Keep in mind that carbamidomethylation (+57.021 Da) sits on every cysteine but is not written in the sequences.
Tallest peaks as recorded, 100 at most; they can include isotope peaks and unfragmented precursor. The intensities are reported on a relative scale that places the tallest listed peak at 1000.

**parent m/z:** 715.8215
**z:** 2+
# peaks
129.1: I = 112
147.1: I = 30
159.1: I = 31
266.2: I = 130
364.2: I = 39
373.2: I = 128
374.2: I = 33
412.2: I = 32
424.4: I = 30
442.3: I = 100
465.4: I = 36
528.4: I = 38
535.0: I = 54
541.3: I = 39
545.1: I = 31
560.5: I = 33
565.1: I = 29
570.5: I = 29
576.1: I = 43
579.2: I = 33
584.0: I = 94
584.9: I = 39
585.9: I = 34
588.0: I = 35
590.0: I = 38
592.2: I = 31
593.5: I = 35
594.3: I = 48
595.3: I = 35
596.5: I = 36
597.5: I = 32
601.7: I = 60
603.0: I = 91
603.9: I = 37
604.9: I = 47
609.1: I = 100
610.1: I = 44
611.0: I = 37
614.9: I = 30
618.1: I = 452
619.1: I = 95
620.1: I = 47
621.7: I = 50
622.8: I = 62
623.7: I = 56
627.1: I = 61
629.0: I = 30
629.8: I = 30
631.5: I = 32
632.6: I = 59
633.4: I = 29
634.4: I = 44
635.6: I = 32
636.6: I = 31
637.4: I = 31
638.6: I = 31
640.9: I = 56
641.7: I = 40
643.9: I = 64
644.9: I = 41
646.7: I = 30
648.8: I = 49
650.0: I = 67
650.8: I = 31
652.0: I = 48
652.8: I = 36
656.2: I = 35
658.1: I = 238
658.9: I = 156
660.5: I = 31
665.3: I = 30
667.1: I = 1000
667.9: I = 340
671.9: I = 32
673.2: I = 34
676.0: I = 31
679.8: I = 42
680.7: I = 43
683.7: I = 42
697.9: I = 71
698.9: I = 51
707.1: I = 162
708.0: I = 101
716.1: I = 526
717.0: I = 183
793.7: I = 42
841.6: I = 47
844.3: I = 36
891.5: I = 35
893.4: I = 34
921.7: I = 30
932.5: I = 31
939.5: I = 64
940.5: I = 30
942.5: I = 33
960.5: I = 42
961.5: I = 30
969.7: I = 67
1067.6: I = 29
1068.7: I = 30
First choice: S(ph)PVKAEAKS(ph)PEK
How sure: almost certain
Modified residues: phosphorylation on S1 and phosphorylation on S9
Molecular formula: C55H97N15O25P2
Monoisotopic mass: 1429.6255 Da
Error: +2.0 ppm
Explained intensity: 29%
Backbone bonds with an ion: 5 of 11
Residues whose order the peaks leave open: S1-P2, K4-K8, P10-E11
Identified fragments:
- parent-H3PO4++, 667.1
- parent-H2O++, 707.1
- b3-H3PO4, 266.2
- y3, 373.2
- y1-H2O, 129.1
- y4-H3PO4, 442.3
- y10++, 584.0
- y9-H3PO4, 969.7
- b6-H3PO4, 594.3
- b9-H3PO4, 960.5
- b3, 364.2
- b5-H3PO4, 465.4
- b8, 891.5
- y3 13C, 374.2
- y10-H3PO4, 1068.7
- b7-H3PO4, 665.3
- b9-H3PO4 13C, 961.5
- y1, 147.1

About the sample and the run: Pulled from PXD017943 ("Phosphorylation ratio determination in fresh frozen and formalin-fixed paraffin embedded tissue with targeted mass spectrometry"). The biological material was derived from Homo sapiens. Sample conditions: material: fresh frozen brain tissue; clinical group: normal brain. The spectra were recorded on Orbitrap Fusion Lumos. MS2 resolution: low (0.5 m/z tolerance).